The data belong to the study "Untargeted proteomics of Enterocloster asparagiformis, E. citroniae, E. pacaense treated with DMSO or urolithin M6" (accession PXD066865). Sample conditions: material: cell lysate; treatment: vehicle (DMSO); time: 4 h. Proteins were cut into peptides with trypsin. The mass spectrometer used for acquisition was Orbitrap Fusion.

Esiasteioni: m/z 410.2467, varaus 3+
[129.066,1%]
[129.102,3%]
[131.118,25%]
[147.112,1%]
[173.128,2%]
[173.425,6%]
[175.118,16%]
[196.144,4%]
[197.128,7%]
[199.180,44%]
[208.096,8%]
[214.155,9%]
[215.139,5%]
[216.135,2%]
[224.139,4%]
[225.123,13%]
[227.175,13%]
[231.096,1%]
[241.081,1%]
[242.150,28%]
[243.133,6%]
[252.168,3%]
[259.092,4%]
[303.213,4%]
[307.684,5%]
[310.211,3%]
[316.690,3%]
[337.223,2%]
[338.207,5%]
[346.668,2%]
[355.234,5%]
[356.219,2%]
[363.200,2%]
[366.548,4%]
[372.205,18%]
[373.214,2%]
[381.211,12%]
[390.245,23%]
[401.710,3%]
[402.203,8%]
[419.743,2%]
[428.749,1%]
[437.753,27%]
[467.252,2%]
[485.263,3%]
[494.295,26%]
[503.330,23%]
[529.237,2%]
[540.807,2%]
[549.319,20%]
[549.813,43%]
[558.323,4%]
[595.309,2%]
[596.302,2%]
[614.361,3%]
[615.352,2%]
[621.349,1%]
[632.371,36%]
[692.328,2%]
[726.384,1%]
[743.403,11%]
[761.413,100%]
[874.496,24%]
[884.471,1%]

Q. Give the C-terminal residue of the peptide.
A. Arginine (R).

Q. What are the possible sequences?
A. LQLIEELSKR (very high, 99%)

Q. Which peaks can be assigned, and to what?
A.
- 175.118: y1
- 303.213: y2
- 390.245: y3
- 503.330: y4
- 252.168: y4^2
- 632.371: y5
- 316.690: y5^2
- 761.413: y6
- 381.211: y6^2
- 874.496: y7
- 437.753: y7^2
- 494.295: y8^2
- 558.323: y9^2
- 242.150: b2
- 355.234: b3
- 614.361: y5-18
- 307.684: y5-18^2
- 743.403: y6-18
- 372.205: y6-18^2
- 428.749: y7-18^2
- 549.319: y9-18^2
- 549.813: y9-17^2
- 224.139: b2-18
- 225.123: b2-17
- 337.223: b3-18
- 338.207: b3-17
- 214.155: a2
- 199.180: internal-LI-28
- 215.139: internal-IE-28
- 216.135: internal-SK
- 227.175: internal-LI
- 231.096: internal-EE-28
- 241.081: internal-EE-18
- 243.133: internal-IE
- 259.092: internal-EE
- 356.219: internal-LIE
- 485.263: internal-LIEE